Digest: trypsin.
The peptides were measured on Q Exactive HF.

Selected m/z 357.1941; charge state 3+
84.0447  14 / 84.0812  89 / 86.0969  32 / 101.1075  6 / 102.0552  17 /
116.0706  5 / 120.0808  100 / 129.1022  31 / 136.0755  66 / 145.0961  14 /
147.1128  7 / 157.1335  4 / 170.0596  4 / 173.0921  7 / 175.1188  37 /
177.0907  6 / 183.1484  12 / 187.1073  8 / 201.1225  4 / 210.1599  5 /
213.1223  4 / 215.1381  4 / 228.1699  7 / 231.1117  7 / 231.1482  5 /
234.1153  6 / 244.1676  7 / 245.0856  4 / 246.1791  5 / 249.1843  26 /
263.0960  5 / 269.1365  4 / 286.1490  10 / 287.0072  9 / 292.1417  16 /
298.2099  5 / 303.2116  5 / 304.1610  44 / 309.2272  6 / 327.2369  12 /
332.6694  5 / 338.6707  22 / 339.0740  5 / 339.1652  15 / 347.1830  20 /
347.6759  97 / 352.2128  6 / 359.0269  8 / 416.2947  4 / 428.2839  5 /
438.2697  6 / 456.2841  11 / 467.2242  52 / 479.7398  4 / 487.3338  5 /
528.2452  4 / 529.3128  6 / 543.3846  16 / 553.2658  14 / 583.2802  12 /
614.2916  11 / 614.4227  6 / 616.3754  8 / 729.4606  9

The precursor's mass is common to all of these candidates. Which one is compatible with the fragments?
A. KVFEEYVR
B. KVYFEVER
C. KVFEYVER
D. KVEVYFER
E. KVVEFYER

It is E, KVVEFYER. How many b and y ions match? 2 for A, 3 for B, 3 for C, 5 for D and 8 for E.

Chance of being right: 99%
Ions assigned: 84.0447 (imm. E-H2O); 84.0812 (imm. K-NH3); 101.1075 (a1); 102.0552 (imm. E); 120.0808 (imm. F); 136.0755 (imm. Y); 175.1188 (y1); 210.1599 (b2-H2O); 228.1699 (b2); 234.1153 (y3++); 286.1490 (y2-H2O); 304.1610 (y2); 309.2272 (b3-H2O); 327.2369 (b3); 428.2839 (a4); 438.2697 (b4-H2O); 456.2841 (b4); 467.2242 (y3); 614.2916 (y4)